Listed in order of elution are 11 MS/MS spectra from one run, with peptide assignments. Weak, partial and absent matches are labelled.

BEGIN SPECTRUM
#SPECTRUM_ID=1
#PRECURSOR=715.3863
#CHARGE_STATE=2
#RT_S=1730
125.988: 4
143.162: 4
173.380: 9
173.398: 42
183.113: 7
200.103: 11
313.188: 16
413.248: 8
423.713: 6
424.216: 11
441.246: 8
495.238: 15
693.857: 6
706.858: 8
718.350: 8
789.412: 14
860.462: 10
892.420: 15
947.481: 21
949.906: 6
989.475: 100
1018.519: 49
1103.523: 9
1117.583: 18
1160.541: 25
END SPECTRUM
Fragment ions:
m/z 789.412: y_7+
m/z 947.481: y_9+ +SA
m/z 1018.519: y_10+ +A
m/z 1117.583: y_11+ +V
m/z 200.103: b_2+ +AQ
m/z 313.188: b_3+ +L
Plausible peptides: {"AQLVASAGIEEVSR": 0.90}
Modifications: none; Formula: C60H104N18O22; Theoretical neutral mass: 1428.7573 Da; Precursor mass error: +0.6 ppm; Explained intensity: 30%; Neutral mass: 1428.758 Da; Order not fixed by the main ion series: A1-Q2, S6-A7, G8-R14

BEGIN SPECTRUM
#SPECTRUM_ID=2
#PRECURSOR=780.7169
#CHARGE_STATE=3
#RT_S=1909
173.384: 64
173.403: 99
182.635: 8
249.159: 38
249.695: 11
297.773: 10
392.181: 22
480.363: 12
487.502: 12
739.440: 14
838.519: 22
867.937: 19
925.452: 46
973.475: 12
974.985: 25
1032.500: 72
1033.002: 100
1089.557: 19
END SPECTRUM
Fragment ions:
m/z 838.519: y_8+
m/z 867.937: y_16++
m/z 925.452: y_17++ +D
m/z 974.985: y_18++ +V
m/z 1032.500: y_19++ +D
m/z 392.181: b_3+ +YLD
m/z 249.159: a_2+
m/z 1033.002: y_19++ iso1
Plausible peptides: {"YLDVDDTEDEHAVVARPPVVT": 0.90}
Modifications: none; Formula: C102H158N26O37; Theoretical neutral mass: 2339.1281 Da; Precursor mass error: +0.3 ppm; Explained intensity: 57%; Neutral mass: 2339.129 Da; Order not fixed by the main ion series: Y1-L2, D6-V13, V14-T21

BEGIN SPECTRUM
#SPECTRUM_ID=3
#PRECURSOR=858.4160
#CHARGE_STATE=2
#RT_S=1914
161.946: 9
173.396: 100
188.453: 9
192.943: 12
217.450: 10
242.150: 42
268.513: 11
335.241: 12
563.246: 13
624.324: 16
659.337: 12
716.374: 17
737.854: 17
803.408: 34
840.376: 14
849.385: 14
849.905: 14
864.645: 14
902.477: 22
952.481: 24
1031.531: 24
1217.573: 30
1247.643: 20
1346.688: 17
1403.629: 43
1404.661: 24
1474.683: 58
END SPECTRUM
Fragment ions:
m/z 716.374: y_6+
m/z 803.408: y_7+ +S
m/z 902.477: y_8+ +V
m/z 1031.531: y_9+ +E
m/z 1217.573: y_11+ +GE
m/z 1403.629: y_13+ +GE
m/z 1474.683: y_14+ +A
m/z 737.854: y_14++
m/z 242.150: b_2+ +LQ
m/z 849.905: parent-NH3++
Plausible peptides: {"LQAGEGEEVSGYLHVQ": 0.90}
Modifications: none; Formula: C74H114N20O27; Theoretical neutral mass: 1714.8162 Da; Precursor mass error: +0.7 ppm; Explained intensity: 47%; Neutral mass: 1714.817 Da; Order not fixed by the main ion series: L1-Q2, G4-E5, G6-E7, G11-Q16

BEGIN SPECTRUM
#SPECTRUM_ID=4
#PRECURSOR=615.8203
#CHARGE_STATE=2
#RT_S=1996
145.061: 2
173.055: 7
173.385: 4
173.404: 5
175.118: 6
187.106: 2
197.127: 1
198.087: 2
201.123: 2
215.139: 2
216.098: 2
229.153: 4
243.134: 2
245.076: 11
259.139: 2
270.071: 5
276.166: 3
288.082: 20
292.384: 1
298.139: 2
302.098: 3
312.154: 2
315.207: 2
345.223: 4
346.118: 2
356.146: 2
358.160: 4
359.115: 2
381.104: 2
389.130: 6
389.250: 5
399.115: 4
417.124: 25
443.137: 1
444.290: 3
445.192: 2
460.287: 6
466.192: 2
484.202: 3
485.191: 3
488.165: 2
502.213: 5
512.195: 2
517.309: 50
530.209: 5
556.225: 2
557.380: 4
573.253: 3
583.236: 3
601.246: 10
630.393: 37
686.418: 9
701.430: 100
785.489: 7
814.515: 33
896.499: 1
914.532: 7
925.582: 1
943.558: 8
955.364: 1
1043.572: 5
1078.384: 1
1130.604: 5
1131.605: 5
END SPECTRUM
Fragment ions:
m/z 175.118: y_1+ +R
m/z 276.166: y_2+ +T
m/z 389.250: y_3+ +L
m/z 460.287: y_4+ +A
m/z 517.309: y_5+ +G
m/z 630.393: y_6+ +I
m/z 701.430: y_7+ +A
m/z 814.515: y_8+ +I
m/z 943.558: y_9+ +Q[Deamidated]
m/z 173.055: b_2+ +DG
m/z 288.082: b_3+ +D
m/z 417.124: b_4+ +Q[Deamidated]
m/z 530.209: b_5+ +I
m/z 601.246: b_6+ +A
m/z 259.139: y_2-NH3+
m/z 270.071: b_3-H2O+
m/z 399.115: b_4-H2O+
m/z 512.195: b_5-H2O+
m/z 583.236: b_6-H2O+
m/z 145.061: a_2+
m/z 389.130: a_4+
m/z 502.213: a_5+
m/z 573.253: a_6+
m/z 197.127: int. LT-H2O
m/z 215.139: int. LT
m/z 243.134: int. Q[Deamidated]I
m/z 245.076: int. DQ[Deamidated]
m/z 302.098: int. GDQ[Deamidated]
m/z 358.160: int. DQ[Deamidated]I
Plausible peptides: {"DGDQ[Deamidated]IAIGALTR": 0.99}
Modifications: deamidation on Q4; Formula: C51H87N15O20; Theoretical neutral mass: 1229.6252 Da; Precursor mass error: +0.7 ppm; Explained intensity: 77%; Neutral mass: 1229.626 Da; Order not fixed by the main ion series: D1-G2

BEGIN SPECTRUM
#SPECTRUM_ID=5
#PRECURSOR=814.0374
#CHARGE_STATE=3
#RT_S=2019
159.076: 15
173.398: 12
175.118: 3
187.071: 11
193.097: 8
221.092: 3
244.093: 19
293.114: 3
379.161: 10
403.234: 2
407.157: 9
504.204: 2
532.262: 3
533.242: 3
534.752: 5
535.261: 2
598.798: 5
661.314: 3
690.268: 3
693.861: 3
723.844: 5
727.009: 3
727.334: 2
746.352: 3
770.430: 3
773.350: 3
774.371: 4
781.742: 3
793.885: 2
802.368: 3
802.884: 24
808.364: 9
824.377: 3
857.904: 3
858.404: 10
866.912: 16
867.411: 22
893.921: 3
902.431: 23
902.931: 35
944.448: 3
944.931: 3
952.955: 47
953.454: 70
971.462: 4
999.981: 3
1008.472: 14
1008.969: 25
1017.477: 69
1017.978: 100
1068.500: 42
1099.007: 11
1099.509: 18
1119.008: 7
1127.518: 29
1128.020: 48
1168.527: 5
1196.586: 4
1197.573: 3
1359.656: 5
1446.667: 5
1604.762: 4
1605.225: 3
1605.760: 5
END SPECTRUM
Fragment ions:
m/z 175.118: y_1+ +R
m/z 403.234: y_3+ +LD
m/z 661.314: y_5+ +EE
m/z 824.377: y_6+ +Y
m/z 1068.500: y_8+ +PF
m/z 534.752: y_8++
m/z 1196.586: y_9+ +K
m/z 598.798: y_9++
m/z 1359.656: y_10+ +Y
m/z 723.844: y_11++ +S
m/z 774.371: y_12++ +T
m/z 1604.762: y_13+ +G
m/z 802.884: y_13++
m/z 866.912: y_14++ +Q
m/z 902.431: y_15++ +A
m/z 952.955: y_16++ +T
m/z 1017.477: y_17++ +Q[Deamidated]
m/z 1099.007: y_18++ +Y
m/z 1127.518: y_19++ +G
m/z 187.071: b_2+ +DA
m/z 244.093: b_3+ +G
m/z 407.157: b_4+ +Y
m/z 793.885: y_13-H2O++
m/z 857.904: y_14-H2O++
m/z 858.404: y_14-NH3++
m/z 893.921: y_15-NH3++
m/z 944.448: y_16-NH3++
m/z 1008.472: y_17-H2O++
m/z 1008.969: y_17-NH3++
m/z 1119.008: y_19-NH3++
m/z 690.268: b_7-H2O+
m/z 159.076: a_2+
m/z 379.161: a_4+
m/z 808.364: parent-NH3+++
m/z 193.097: int. GY-CO
m/z 221.092: int. GY
m/z 293.114: int. YQ[Deamidated]
m/z 867.411: y_14++ iso1
m/z 902.931: y_15++ iso1
m/z 953.454: y_16++ iso1
m/z 1017.978: y_17++ iso1
m/z 1099.509: y_18++ iso1
m/z 1128.020: y_19++ iso1
m/z 1605.760: y_13+ iso1
Plausible peptides: {"DAGYQ[Deamidated]TAQGTSYKPFYEELDR": 0.95}
Modifications: deamidation on Q5; Formula: C108H154N26O39; Theoretical neutral mass: 2439.0866 Da; Precursor mass error: +1.5 ppm; Explained intensity: 92%; Neutral mass: 2439.090 Da; Order not fixed by the main ion series: D1-A2, P14-F15, L19-D20

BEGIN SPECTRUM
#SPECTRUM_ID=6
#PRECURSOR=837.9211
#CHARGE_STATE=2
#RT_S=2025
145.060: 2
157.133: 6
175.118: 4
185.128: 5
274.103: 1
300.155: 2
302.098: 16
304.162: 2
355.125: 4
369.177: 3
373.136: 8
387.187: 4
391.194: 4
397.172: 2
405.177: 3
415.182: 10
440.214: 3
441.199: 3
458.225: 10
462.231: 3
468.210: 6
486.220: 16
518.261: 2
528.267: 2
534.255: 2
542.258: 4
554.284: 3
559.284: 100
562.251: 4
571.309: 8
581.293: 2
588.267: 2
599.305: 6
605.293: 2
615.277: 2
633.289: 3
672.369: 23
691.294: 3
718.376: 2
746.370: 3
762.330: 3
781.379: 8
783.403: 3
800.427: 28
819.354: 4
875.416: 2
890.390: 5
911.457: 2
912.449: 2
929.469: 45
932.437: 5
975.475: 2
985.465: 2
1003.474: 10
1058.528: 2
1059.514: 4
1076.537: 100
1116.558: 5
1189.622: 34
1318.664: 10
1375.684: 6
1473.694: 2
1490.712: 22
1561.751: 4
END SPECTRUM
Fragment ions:
m/z 175.118: y_1+ +R
m/z 304.162: y_2+ +E
m/z 391.194: y_3+ +S
m/z 462.231: y_4+ +A
m/z 559.284: y_5+ +P
m/z 672.369: y_6+ +I
m/z 800.427: y_7+ +Q
m/z 929.469: y_8+ +E
m/z 1076.537: y_9+ +F
m/z 1189.622: y_10+ +I
m/z 1318.664: y_11+ +E
m/z 1375.684: y_12+ +G
m/z 1490.712: y_13+ +N[Deamidated]
m/z 1561.751: y_14+ +A
m/z 781.379: y_14++
m/z 185.128: b_2+ +IA
m/z 300.155: b_3+ +N[Deamidated]
m/z 486.220: b_5+ +GE
m/z 599.305: b_6+ +I
m/z 746.370: b_7+ +F
m/z 875.416: b_8+ +E
m/z 1003.474: b_9+ +Q
m/z 1116.558: b_10+ +I
m/z 542.258: y_5-NH3+
m/z 783.403: y_7-NH3+
m/z 911.457: y_8-H2O+
m/z 912.449: y_8-NH3+
m/z 1058.528: y_9-H2O+
m/z 1059.514: y_9-NH3+
m/z 1473.694: y_13-NH3+
m/z 468.210: b_5-H2O+
m/z 581.293: b_6-H2O+
m/z 985.465: b_9-H2O+
m/z 157.133: a_2+
m/z 458.225: a_5+
m/z 571.309: a_6+
m/z 718.376: a_7+
m/z 975.475: a_9+
m/z 302.098: int. N[Deamidated]GE
m/z 373.136: int. AN[Deamidated]GE
m/z 405.177: int. FEQ
m/z 415.182: int. N[Deamidated]GEI
m/z 518.261: int. IFEQ
Plausible peptides: {"IAN[Deamidated]GEIFEQIPASER": 0.99}
Modifications: deamidation on N3; Formula: C73H115N19O26; Theoretical neutral mass: 1673.8261 Da; Precursor mass error: +0.9 ppm; Explained intensity: 89%; Neutral mass: 1673.828 Da; Order not fixed by the main ion series: none

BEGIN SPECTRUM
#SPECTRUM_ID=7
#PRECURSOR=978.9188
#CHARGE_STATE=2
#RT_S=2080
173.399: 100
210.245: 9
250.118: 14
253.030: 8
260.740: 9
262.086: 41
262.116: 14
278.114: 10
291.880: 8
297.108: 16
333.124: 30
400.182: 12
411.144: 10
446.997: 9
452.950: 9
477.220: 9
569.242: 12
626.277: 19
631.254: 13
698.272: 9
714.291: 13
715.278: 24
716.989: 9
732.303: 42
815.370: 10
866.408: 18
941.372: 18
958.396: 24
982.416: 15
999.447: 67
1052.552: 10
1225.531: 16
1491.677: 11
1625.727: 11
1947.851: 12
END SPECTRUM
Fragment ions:
m/z 297.108: y_2+ +YD
m/z 411.144: y_3+ +N
m/z 815.370: y_7+
m/z 999.447: y_9+ +PS
m/z 1225.531: y_11+ +PE
m/z 262.086: b_2+ +NM[Oxidation]
m/z 333.124: b_3+ +A
m/z 631.254: b_6+ +PSN
m/z 732.303: b_7+ +T
m/z 958.396: b_9+ +PE
m/z 982.416: y_9-NH3+
m/z 714.291: b_7-H2O+
m/z 715.278: b_7-NH3+
m/z 941.372: b_9-NH3+
m/z 250.118: int. NY-CO
m/z 278.114: int. NY
m/z 400.182: int. PSNT
m/z 626.277: int. PSNTPE
Plausible peptides: {"NM[Oxidation]APSNTPEPSIGSFNYD": 0.90}
Modifications: oxidation on M2; Formula: C83H121N21O32S; Theoretical neutral mass: 1955.8207 Da; Precursor mass error: +1.2 ppm; Explained intensity: 60%; Neutral mass: 1955.823 Da; Order not fixed by the main ion series: N1-M2, P4-N6, P8-E9, P10-S11, I12-F15, Y17-D18

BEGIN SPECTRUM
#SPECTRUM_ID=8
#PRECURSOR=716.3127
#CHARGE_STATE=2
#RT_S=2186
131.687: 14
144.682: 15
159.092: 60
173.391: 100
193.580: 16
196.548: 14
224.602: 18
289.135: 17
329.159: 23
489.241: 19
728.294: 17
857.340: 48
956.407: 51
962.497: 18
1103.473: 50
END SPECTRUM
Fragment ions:
m/z 728.294: y_6+
m/z 857.340: y_7+ +E
m/z 956.407: y_8+ +V
m/z 1103.473: y_9+ +F
m/z 329.159: b_3+ +AAW
m/z 159.092: imm. W
Plausible peptides: {"AAWFVEDNLDDH": 0.90}
Modifications: none; Formula: C64H86N16O22; Theoretical neutral mass: 1430.6103 Da; Precursor mass error: +0.4 ppm; Explained intensity: 52%; Neutral mass: 1430.611 Da; Order not fixed by the main ion series: A1-W3, D7-H12

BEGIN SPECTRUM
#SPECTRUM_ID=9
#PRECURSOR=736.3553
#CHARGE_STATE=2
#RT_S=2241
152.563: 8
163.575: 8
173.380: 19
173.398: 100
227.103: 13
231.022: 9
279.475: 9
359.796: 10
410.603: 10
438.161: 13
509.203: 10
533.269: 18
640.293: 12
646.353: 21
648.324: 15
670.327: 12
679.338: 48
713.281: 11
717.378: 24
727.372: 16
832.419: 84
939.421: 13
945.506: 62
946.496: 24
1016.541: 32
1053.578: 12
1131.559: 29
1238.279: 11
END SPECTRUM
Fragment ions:
m/z 533.269: y_5+
m/z 646.353: y_6+ +L
m/z 717.378: y_7+ +A
m/z 832.419: y_8+ +D
m/z 945.506: y_9+ +I
m/z 1016.541: y_10+ +A
m/z 1131.559: y_11+ +D
m/z 679.338: y_13++ +PE
m/z 640.293: b_7+
m/z 670.327: y_13-H2O++
m/z 438.161: b_5-H2O+
m/z 509.203: b_6-H2O+
m/z 227.103: int. PE
Plausible peptides: {"GGPEDAIDALEAASR": 0.99}
Modifications: none; Formula: C60H98N18O25; Theoretical neutral mass: 1470.6951 Da; Precursor mass error: +0.7 ppm; Explained intensity: 58%; Neutral mass: 1470.696 Da; Order not fixed by the main ion series: P3-E4, E11-R15

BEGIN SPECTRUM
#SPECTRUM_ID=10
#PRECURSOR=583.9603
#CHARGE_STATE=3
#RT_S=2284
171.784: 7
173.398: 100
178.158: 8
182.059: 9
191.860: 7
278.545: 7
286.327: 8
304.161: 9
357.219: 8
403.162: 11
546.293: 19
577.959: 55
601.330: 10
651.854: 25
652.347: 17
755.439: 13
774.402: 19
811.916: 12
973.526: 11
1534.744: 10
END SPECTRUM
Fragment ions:
m/z 304.161: y_2+ +ER
m/z 546.293: y_4+ +IE
m/z 774.402: y_6+ +EV
m/z 973.526: y_8+ +AK
m/z 601.330: y_10++ +DI
m/z 651.854: y_11++ +T
m/z 577.959: parent-H2O+++
m/z 357.219: int. KEV
Plausible peptides: {"QN[Deamidated]GFTDIAKEVIEER": 0.80, "Q[Deamidated]NGFTDIAKEVIEER": 0.05}
Neutral mass: 1748.859 Da

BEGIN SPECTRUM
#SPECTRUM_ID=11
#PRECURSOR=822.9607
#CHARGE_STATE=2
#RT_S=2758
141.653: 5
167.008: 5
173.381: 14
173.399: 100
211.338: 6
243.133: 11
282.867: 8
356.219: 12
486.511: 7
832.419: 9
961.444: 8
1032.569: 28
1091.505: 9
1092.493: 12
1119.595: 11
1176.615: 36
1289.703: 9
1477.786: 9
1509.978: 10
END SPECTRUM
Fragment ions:
m/z 1032.569: y_9+
m/z 1119.595: y_10+ +S
m/z 1176.615: y_11+ +G
m/z 1289.703: y_12+ +I
m/z 243.133: b_2+ +LE
m/z 356.219: b_3+ +L
Plausible peptides: {"LELIGSPIFC[Carbamidomethyl]IVGAR": 0.90}
Modifications: carbamidomethylation on C10; Formula: C75H125N19O20S; Theoretical neutral mass: 1643.9069 Da; Precursor mass error: -0.0 ppm; Explained intensity: 35%; Neutral mass: 1643.907 Da; Order not fixed by the main ion series: L1-E2, P7-R15

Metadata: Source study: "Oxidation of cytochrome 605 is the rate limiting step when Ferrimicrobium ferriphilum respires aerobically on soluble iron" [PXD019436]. In terms of species, the sample is from Ferrimicrobium acidiphilum DSM 19497. Recorded for this sample: run type: fraction series; strain: DSM 19497; material: cells; fraction: basic reverse phase fraction 06. Digestion of the proteins employed trypsin. These are HCD spectra acquired on Orbitrap Fusion.